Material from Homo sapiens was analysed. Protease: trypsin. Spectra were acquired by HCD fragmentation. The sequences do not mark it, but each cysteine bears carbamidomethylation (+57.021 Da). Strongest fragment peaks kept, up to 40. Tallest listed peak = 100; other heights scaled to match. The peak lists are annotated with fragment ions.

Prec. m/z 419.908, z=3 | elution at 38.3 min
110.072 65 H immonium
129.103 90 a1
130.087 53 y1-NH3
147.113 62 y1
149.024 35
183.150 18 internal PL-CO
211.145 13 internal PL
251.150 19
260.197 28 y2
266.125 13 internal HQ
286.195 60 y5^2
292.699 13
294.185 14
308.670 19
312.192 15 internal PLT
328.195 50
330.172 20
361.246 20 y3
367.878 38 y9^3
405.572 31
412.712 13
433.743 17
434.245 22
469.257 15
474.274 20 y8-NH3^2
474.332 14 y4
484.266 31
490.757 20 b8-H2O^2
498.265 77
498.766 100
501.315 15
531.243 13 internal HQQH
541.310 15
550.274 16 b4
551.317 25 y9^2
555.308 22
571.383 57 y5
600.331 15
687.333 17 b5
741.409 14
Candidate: [Carbamyl]-LHQQHPLTLK - 99%
Modifications: carbamylation on the N-terminus
Formula: C56H92N18O15
Explained intensity: 54%
Organism: Homo sapiens